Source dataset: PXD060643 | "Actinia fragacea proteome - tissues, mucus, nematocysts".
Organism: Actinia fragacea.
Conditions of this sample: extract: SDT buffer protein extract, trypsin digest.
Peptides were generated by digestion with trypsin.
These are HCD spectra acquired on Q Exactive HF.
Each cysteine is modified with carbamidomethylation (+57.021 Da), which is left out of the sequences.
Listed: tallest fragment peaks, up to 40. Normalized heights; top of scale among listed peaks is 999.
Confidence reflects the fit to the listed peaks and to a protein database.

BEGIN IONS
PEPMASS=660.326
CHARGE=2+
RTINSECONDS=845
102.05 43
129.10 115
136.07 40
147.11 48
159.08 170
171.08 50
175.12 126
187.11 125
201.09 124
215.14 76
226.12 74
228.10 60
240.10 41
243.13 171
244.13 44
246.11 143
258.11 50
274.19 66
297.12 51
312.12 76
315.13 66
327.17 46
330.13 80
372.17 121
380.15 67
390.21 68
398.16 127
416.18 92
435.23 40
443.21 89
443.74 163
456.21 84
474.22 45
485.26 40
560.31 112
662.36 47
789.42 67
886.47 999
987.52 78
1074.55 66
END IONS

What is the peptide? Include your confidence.
TGSSTPQTGLSQR
Conf.: 99%

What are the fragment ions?
- b2, 159.08
- y1, 175.12
- internal-PQ, 226.12
- b3-H2O, 228.10
- b3, 246.11
- b4-H2O, 315.13
- internal-TPQ, 327.17
- y3, 390.21
- b5-H2O, 416.18
- y8-NH3²⁺, 435.23
- y8²⁺, 443.74
- y9-H2O²⁺, 485.26
- y5, 560.31
- y7, 789.42
- y8, 886.47
- y9, 987.52
- y10, 1074.55

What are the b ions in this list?
b2 and b3.

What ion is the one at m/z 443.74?
The ion observed at m/z 443.74 is y8²⁺. It represents the last 8 residues (PQTGLSQR), charge 2+.

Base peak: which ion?
The ion at m/z 886.47 is y8, corresponding to the last 8 residues (PQTGLSQR), charge 1+.